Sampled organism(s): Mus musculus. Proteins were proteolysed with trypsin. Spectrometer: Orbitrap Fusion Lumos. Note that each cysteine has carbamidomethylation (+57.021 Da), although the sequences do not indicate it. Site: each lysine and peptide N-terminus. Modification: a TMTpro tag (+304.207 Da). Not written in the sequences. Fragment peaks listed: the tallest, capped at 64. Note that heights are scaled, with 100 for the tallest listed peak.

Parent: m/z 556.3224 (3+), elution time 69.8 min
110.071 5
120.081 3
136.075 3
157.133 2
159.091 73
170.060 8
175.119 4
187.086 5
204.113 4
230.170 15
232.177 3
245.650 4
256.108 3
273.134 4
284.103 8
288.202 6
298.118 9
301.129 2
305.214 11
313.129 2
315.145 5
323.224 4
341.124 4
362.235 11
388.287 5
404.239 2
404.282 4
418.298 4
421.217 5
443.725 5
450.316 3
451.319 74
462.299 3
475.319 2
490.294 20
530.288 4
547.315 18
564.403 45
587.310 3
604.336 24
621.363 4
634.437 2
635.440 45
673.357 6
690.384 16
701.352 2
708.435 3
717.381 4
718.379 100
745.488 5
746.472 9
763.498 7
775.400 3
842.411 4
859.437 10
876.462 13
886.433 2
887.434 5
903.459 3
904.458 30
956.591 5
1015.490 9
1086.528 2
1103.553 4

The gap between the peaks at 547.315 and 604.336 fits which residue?
Taking the difference yields 57.021, in agreement with glycine (G), residue mass 57.021.

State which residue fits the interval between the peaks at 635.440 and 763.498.
The residue matching the gap of 128.058 is glutamine (Q), residue mass 128.059.

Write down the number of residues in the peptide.
10 residues long.

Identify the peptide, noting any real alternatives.
GQGGNWQALK
Confidence in the match: firm
Alternatives: none in contention

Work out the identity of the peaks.
159.091  Imm-W
273.134  int(NW-CO)
301.129  int(NW)
305.214  whole tag
315.145  int(WQ)
362.235  b1
451.319  y1
462.299  a2
490.294  b2
530.288  b3-NH3
547.315  b3
564.403  y2
587.310  b4-NH3
604.336  b4
635.440  y3
690.384  a5
701.352  b5-NH3
718.379  b5
745.488  y4-H2O
746.472  y4-NH3
763.498  y4
876.462  a6
887.434  b6-NH3
904.458  b6
1015.490  b7-NH3
1086.528  b8-NH3
1103.553  b8

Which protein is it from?
Suppressor of SWI4 1 homolog (Ppan, Q91YU8), residues 432 to 441.

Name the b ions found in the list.
b1, b2, b3, b4, b5, b6 and b8.

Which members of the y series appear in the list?
y1, y2, y3 and y4.

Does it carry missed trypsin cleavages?
Missed cleavages: none.